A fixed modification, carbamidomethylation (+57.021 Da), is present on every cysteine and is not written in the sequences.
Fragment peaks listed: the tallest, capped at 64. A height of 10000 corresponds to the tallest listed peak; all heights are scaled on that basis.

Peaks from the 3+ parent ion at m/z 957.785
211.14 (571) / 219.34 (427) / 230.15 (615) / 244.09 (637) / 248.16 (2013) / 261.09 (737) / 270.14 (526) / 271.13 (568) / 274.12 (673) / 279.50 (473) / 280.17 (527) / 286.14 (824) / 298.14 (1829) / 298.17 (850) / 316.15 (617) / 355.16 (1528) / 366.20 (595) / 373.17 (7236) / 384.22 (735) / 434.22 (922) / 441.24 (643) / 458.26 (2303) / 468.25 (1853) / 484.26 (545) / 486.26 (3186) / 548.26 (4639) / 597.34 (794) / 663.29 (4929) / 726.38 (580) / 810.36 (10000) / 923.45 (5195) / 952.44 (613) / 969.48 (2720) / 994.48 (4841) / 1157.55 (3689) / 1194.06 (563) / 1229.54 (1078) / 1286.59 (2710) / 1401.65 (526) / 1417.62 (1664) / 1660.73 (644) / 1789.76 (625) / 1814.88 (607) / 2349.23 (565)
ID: DSLGLPISWLENEMEYALFDNGETK
Chance of being right: 99%
Chemical formula: C128H191N29O44S | Bonds covered: 15 of 24 | Precursor neutral mass: 2870.333 Da | Order not fixed by the main ion series: D1-L3, P6-L10, N12-E13, G22-E23, T24-K25
What each peak is: 810.36 is y7 | 373.17 is b4 | 923.45 is y8 | 663.29 is y6 | 994.48 is y9 | 548.26 is y5 | 1157.55 is y10 | 486.26 is b5 | 1286.59 is y11 | 458.26 is a5 | 248.16 is y2 | 468.25 is b5-18 | 298.14 is b3-18 | 1417.62 is y12 | 355.16 is b4-18 | 434.22 is y4 | 298.17 is int. PIS | 597.34 is int. PISWL | 261.09 is int. EM | 274.12 is int. SW | 1660.73 is y14 | 244.09 is int. EN | 1789.76 is y15 | 316.15 is b3 | 230.15 is y2-18 | 726.38 is int. PISWLE | 211.14 is int. LP | 484.26 is int. PISW | 280.17 is int. PIS-18

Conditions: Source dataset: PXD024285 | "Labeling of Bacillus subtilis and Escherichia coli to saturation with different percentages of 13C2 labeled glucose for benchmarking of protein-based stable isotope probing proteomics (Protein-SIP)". Organisms in this study: Escherichia coli and Bacillus subtilis subsp. subtilis 6051-HGW. Conditions of this sample: strain: ATCC 6051; material: cells; medium: Bacillus minimal medium with glucose; treatment: glucose-2-13C labeling; dose: 0% 13C2 glucose (natural abundance). Peptides were produced with trypsin as the protease. Instrument used: Q Exactive Plus. Fragmentation used: HCD.